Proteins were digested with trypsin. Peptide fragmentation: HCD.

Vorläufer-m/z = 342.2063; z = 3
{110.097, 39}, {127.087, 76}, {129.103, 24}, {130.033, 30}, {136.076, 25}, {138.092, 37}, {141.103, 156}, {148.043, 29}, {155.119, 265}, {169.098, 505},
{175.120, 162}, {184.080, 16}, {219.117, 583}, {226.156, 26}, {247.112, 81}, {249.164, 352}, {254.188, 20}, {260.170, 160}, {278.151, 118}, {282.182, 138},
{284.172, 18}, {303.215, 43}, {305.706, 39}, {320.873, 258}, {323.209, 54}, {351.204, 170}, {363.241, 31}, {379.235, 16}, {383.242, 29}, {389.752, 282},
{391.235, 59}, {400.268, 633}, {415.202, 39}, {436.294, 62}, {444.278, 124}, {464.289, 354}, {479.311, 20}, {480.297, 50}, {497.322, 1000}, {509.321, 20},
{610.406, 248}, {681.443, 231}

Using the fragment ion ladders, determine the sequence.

The precursor's neutral mass is 1023.597 Da, given m/z 342.2063 and charge 3+.

Series: y; read from: C-terminus; start: water plus a proton (19.018):
y1 175.120: +156.102 = R
y2 303.215: +128.095 = K
y3 400.268: +97.053 = P
y4 497.322: +97.054 = P
y5 610.406: +113.084 = L/I
y6 681.443: +71.037 = A
Final y -> MH+: 343.16 = residues not identified by this step

b ladder as read from the N-terminus, with a proton (1.007) as the base:
b2 247.112: +246.105 = maybe M(+15.99) + V; order not shown
b4 415.202: +168.090 = maybe A + P; order not shown

Between the cleavages of b 247.112 and y 681.443, by the precursor mass: 97.06 = P

What the steps support is {246.105}PALPPKR; they leave the rest open. L = Leu or Ile.

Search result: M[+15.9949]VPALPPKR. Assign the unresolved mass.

Gap 246.105 -> M[+15.9949]V (246.104)
Whole peptide: calculated 1023.590 Da, measured 1023.597.

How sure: 0.99
Fragment ions:
* 497.322 = y4
* 400.268 = y3
* 219.117 = a2
* 169.098 = int PA
* 464.289 = b5-CH4SO
* 249.164 = y4 2+
* 389.752 = y7 2+
* 320.873 = parent-CH4SO 3+
* 610.406 = y5
* 681.443 = y6
* 351.204 = b4-CH4SO
* 175.120 = y1
* 260.170 = y7 3+
* 141.103 = int PA-CO
* 282.182 = int PAL
* 247.112 = b2
* 436.294 = int LPPK
* 323.209 = int PPK
* 480.297 = y4-NH3
* 303.215 = y2
* 305.706 = y5 2+
* 415.202 = b4
* 383.242 = y3-NH3
* 226.156 = int PK
* 479.311 = y4-H2O
* 379.235 = int PALP